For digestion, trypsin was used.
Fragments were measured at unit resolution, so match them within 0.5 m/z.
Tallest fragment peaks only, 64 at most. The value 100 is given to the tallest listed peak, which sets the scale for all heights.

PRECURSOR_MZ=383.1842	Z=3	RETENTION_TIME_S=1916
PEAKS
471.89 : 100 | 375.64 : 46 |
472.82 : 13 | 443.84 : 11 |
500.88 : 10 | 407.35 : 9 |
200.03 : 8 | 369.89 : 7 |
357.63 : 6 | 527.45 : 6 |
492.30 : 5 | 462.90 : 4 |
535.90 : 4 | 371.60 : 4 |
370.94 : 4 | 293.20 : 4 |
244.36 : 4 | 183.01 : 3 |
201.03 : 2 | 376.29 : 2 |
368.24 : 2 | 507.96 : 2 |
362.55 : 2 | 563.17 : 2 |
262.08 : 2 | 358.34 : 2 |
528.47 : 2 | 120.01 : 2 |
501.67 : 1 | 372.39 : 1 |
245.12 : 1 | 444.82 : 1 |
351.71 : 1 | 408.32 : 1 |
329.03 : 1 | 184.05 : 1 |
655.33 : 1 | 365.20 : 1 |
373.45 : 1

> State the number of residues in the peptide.
Residue count: 10.

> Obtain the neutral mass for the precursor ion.
1146.531 Da, which is the difference m/z − 1.00728 multiplied by 3.

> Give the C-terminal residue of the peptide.
K (lysine).

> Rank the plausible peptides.
FNDGEITSHK (99%)

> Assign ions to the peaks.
{"293.20": "y5(2+)", "357.63": "y6(2+)", "443.84": "y8(2+)", "471.89": "y4", "472.82": "y4 iso1", "500.88": "y9(2+)", "563.17": "b5"}

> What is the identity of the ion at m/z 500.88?
That's y9(2+) at m/z 500.88, in other words the last 9 residues (NDGEITSHK), charge 2+.

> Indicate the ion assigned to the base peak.
Assignment for m/z 471.89: y4, i.e. the last 4 residues (TSHK), charge 1+.

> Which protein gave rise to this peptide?
Predicted membrane protein (NCTC8185_01131, A0A837KXQ9, Streptococcus agalactiae), residues 245 to 254; number of other genes with the same peptide: 4.

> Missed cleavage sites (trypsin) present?
The peptide contains none.